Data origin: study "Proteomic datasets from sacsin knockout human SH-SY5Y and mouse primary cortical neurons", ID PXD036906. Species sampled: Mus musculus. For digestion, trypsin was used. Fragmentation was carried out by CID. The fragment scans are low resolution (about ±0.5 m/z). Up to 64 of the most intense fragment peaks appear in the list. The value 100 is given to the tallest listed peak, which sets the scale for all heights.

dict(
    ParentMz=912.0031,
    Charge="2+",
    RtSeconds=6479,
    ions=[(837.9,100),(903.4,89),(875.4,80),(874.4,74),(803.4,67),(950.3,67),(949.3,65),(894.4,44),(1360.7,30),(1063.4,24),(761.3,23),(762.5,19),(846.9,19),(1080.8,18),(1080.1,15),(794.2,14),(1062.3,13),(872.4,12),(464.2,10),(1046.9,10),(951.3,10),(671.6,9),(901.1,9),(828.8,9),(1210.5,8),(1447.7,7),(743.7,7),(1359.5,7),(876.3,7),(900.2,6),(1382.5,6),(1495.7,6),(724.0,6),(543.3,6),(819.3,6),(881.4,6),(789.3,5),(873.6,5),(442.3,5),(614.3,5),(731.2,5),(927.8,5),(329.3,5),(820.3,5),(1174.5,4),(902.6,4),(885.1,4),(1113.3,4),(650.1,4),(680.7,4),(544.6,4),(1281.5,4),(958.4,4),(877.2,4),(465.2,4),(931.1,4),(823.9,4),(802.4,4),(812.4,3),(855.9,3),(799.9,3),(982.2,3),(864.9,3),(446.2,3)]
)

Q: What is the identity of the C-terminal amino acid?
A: L/I (leucine or isoleucine).

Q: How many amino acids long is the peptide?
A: Residues: 16.

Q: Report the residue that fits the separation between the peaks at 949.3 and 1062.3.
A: Gap: 113.0 | Match: leucine or isoleucine (L/I) | Residue mass: 113.1

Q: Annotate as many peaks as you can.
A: 874.4 -> b6 | 949.3 -> y10 | 761.3 -> b5 | 1062.3 -> y11 | 464.2 -> y5 | 1359.5 -> b11 | 543.3 -> b3 | 442.3 -> b2 | 614.3 -> b4 | 329.3 -> b1 | 650.1 -> y7 | 465.2 -> y5 iso1 | 446.2 -> y5-H2O

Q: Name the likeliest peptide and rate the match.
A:
* [TMT6plex]-VLTAFLPDSSVSGTSL 0.99